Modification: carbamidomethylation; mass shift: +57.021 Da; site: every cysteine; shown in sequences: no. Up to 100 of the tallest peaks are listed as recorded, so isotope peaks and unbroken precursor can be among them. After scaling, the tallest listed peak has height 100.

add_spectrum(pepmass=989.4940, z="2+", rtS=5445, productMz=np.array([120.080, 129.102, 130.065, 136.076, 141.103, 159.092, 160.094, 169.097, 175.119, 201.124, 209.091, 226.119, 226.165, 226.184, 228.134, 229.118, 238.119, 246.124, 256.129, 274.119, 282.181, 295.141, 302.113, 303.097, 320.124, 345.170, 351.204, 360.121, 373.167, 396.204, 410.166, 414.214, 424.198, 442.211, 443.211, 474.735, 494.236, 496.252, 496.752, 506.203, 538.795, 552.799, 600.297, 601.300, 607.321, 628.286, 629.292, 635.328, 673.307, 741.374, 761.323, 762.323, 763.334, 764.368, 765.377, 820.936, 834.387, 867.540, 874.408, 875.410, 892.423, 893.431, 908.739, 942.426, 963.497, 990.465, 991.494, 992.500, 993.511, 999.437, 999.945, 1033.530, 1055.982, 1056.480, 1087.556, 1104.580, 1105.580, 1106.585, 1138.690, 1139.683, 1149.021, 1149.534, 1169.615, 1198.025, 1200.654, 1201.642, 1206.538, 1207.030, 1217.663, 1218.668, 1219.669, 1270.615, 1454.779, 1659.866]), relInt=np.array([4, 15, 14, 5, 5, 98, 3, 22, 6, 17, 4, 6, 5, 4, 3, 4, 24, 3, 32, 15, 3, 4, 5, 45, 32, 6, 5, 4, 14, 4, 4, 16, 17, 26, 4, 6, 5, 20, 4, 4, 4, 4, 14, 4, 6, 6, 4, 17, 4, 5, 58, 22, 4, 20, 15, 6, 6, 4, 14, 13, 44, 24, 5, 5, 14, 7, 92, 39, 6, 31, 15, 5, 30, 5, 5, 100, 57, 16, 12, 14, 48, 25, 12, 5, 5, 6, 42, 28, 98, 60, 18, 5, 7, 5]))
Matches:
#1 IANAQHEQVILPASWWD (near certain)
Mods: none
Chemical formula: C91H132N24O26
Explained intensity: 67%
Backbone bonds with an ion: 8 of 16
Organism: Solanum lycopersicum
Observed mass: 1976.973 Da
Order not shown by the fragments: I1-H6, P12-S14, W16-D17
Peak assignments:
320.124  y2
506.203  y3
761.323  y6
874.408  y7
635.328  b6
764.368  b7
892.423  b8
991.494  b9
496.252  b9 2+
1104.580  b10
1217.663  b11
302.113  y2-H2O
1087.556  b10-NH3
1454.779  b14-H2O
820.936  b15-H2O 2+
963.497  a9
141.103  PA-CO internal
169.097  PA internal
228.134  QV internal
238.119  PAS-H2O internal
246.124  SW-CO internal
256.129  PAS internal
274.119  SW internal
282.181  LPA internal
345.170  WW-CO internal
373.167  WW internal
442.211  PASW internal
494.236  HEQV internal
628.286  PASWW internal
159.092  immonium W
160.094  immonium W M+1
443.211  PASW internal M+1
496.752  b9 2+ M+1
629.292  PASWW internal M+1
762.323  y6 M+1
763.334  y6 M+2
765.377  b7 M+1
875.410  y7 M+1
893.431  b8 M+1
992.500  b9 M+1
993.511  b9 M+2
1105.580  b10 M+1
1106.585  b10 M+2
1218.668  b11 M+1
1219.669  b11 M+2

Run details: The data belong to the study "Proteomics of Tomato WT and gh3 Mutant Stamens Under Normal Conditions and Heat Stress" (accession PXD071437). The sample derives from Solanum lycopersicum. Conditions of this sample: strain: Micro-Tom; material: stamens from 10 mm floral buds. Digestion: trypsin. MS/MS acquired on Q Exactive.